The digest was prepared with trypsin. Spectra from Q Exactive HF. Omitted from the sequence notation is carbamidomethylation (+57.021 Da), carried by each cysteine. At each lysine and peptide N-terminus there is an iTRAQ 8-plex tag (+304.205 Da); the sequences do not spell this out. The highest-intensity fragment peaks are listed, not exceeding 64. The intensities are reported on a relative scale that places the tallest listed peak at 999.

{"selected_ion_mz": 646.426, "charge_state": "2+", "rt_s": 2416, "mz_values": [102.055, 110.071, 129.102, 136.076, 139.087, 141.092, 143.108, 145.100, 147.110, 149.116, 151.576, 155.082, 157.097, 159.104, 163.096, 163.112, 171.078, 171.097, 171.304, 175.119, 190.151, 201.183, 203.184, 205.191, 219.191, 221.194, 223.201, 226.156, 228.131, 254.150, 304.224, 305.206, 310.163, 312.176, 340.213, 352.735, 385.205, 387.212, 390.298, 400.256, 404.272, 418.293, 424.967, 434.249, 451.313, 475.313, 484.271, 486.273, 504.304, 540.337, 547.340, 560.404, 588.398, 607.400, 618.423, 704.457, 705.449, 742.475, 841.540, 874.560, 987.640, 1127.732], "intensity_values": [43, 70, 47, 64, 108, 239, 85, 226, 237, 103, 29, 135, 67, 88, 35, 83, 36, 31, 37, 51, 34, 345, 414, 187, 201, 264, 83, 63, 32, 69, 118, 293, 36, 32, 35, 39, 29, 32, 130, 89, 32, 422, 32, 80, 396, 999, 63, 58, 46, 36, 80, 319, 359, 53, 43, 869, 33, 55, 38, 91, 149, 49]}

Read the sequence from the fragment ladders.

Taking the precursor at m/z 646.426 with its charge of 2+, we get a neutral mass of 1290.837 Da.

y-ion ladder, read starting at the C-terminus, from H2O plus a proton (19.018):
y1 451.313: +432.295 = K(+304.21)
y? 607.400: +156.087 = a gap that could be R, or G + V
y? 704.457: +97.057 = P
y? 874.560: +170.103 = a gap that could be A + V, or G + L/I
The whole peptide (MH+) lies 417.28 above the last y ion, matching L/I with the terminal +304.21

b series (read from the N-terminus; start 1.007, a proton):
b1 418.293: +417.286 = L/I with the terminal +304.21
b2 475.313: +57.020 = G
b3 588.398: +113.085 = L/I
b5 742.475: +154.077 = a gap that could be G + P
b6 841.540: +99.065 = V
From the last b ion to the whole peptide (MH+, less water): 432.29 = K(+304.21)

From b 742.475, y 607.400 and the neutral mass: 57.02 = G

The peptide comes out as IGIPGVK, calculated mass 1290.848 Da. Note that the steps do not separate L from I.

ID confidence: confident, 98%
What each peak is: 129.102 is internal GV-CO, 155.082 is internal PG, 157.097 is internal GV, 254.150 is internal PGV, 352.735 is y4++, 390.298 is a1, 418.293 is b1, 451.313 is y1, 475.313 is b2, 560.404 is a3, 588.398 is b3, 607.400 is y3, 704.457 is y4, 742.475 is b5, 841.540 is b6, 874.560 is y6